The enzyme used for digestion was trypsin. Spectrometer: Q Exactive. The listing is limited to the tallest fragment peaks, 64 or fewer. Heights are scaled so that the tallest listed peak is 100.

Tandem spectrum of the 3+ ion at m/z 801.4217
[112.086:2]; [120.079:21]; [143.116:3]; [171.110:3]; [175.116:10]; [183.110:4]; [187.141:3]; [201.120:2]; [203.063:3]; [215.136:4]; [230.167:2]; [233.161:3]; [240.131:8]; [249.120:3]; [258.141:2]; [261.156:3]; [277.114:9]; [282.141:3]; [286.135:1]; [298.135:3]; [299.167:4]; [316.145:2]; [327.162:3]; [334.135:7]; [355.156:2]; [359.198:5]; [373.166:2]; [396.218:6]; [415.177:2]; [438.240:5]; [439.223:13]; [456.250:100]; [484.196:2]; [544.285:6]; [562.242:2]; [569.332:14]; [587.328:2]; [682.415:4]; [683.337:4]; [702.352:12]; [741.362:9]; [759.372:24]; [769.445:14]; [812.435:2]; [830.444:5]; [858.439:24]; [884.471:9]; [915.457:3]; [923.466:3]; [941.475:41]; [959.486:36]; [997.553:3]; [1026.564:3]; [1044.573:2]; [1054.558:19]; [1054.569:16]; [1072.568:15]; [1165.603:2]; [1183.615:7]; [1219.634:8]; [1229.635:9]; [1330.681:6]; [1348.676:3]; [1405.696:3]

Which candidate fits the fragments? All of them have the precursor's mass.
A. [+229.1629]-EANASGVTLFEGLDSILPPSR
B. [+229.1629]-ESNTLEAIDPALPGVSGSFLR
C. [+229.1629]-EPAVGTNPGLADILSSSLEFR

Answer: A
Matched b and y ions per candidate: 20 for A, 1 for B and 1 for C.

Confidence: very likely, 90%
Peak annotations: 456.250 (y4); 941.475 (b8-H2O); 959.486 (b8); 858.439 (b7); 759.372 (b6); 120.079 (F immonium); 1054.558 (b9-H2O); 1054.569 (y10); 1072.568 (b9); 769.445 (y7); 569.332 (y5); 439.223 (y4-NH3); 702.352 (b5); 175.116 (y1); 741.362 (b6-H2O); 277.114 (int(FE)); 884.471 (y8); 1219.634 (b10); 240.131 (int(GVT-H2O)); 334.135 (int(FEG)); 1183.615 (y11); 544.285 (b3); 1330.681 (y12); 359.198 (y3); 438.240 (y4-H2O); 830.444 (a7); 682.415 (y6); 183.110 (int(VT-H2O)); 215.136 (int(TL)); 187.141 (int(TL-CO)); 1348.676 (b11); 249.120 (int(FE-CO)); 233.161 (int(LF-CO)); 171.110 (int(GL)); 282.141 (int(PPS)); 143.116 (int(GL-CO)); 997.553 (y9); 261.156 (int(LF)); 1405.696 (b12); 203.063 (int(DS)); 298.135 (int(LDS-H2O)); 201.120 (int(VT)); 230.167 (tag ion); 415.177 (int(EGLD)); 258.141 (int(GVT)); 373.166 (int(GLDS)); 1165.603 (y11-H2O); 112.086 (R-NH3 immonium); 316.145 (int(LDS)); 1044.573 (a9); 286.135 (int(GLD))